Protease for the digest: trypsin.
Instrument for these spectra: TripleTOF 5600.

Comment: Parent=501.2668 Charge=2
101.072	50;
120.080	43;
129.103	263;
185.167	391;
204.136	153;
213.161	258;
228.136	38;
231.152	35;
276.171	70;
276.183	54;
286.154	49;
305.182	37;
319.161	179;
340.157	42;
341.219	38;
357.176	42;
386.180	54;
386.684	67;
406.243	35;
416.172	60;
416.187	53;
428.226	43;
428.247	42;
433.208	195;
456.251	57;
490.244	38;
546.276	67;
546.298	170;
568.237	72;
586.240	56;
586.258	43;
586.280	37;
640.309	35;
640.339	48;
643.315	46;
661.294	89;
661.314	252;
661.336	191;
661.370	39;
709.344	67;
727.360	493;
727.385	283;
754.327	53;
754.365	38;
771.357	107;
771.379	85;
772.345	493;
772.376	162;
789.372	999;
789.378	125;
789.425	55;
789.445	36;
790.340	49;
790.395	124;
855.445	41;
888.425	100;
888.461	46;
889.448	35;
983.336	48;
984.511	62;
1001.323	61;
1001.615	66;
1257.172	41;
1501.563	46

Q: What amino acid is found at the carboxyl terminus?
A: Lysine, i.e. K.

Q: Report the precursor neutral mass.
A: In daltons, 1000.519, from (m/z − 1.00728) × 2.

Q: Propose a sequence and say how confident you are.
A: LVQDLNDGK
Confidence: 99%
Other candidates: nothing close

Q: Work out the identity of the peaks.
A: y7 (789.372), y7-NH3 (772.345), a2 (185.167), y1-H2O (129.103), b2 (213.161), y6 (661.314), y4 (433.208), y3 (319.161), y5 (546.298), y2 (204.136), y7-H2O (771.357), y8 (888.425), y7-NH3 2+ (386.684), y4-NH3 (416.172), b4 (456.251), y7-H2O 2+ (386.180), Q immonium (101.072), y6-H2O (643.315), int QDL (357.176), b3 (341.219), int VQ (228.136)

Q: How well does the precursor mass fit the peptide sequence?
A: The calculated m/z equals 501.2667; accordingly, the error equals +0.1 ppm.